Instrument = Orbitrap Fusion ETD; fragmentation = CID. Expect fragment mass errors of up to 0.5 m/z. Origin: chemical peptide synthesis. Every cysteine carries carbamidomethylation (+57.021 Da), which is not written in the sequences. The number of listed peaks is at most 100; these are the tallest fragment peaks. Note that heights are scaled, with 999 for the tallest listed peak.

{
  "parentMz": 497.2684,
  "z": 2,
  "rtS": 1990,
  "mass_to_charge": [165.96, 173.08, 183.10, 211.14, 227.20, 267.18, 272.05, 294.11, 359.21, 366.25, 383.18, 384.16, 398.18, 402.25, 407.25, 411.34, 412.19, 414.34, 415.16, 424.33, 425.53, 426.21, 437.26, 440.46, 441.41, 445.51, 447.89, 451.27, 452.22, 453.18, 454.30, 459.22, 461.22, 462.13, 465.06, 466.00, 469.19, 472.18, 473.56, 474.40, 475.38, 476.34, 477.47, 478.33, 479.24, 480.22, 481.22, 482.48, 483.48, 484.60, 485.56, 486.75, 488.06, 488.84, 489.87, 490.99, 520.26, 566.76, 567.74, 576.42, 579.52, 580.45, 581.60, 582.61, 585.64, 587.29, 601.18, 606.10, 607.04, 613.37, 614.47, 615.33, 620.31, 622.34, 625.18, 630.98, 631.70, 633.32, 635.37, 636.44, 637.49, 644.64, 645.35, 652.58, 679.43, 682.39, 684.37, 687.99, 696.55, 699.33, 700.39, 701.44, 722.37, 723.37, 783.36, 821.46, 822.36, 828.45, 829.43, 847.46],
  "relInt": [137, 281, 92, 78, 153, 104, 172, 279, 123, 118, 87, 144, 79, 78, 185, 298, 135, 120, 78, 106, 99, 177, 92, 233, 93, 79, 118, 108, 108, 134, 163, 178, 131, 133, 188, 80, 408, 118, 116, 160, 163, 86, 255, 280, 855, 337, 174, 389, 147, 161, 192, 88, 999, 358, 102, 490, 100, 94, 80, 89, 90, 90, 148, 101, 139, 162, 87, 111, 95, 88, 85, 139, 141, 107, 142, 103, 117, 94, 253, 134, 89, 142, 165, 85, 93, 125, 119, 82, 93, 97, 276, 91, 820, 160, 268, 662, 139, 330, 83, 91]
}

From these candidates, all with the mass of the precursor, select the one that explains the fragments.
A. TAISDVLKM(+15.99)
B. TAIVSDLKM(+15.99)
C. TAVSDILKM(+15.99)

(C)
b and y ions matched in the spectrum: 11 for A, 11 for B and 16 for C.

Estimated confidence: confident
Assigned peaks: 165.96 (y1) | 294.11 (y2) | 407.25 (y3) | 520.26 (y4) | 635.37 (y5) | 722.37 (y6) | 821.46 (y7) | 173.08 (b2) | 359.21 (b4) | 587.29 (b6) | 700.39 (b7) | 828.45 (b8) | 402.25 (y7-H2O²⁺) | 682.39 (b7-H2O) | 488.06 (precursor-H2O²⁺) | 636.44 (y5 isotope) | 701.44 (b7 isotope) | 723.37 (y6 isotope) | 822.36 (y7 isotope) | 829.43 (b8 isotope)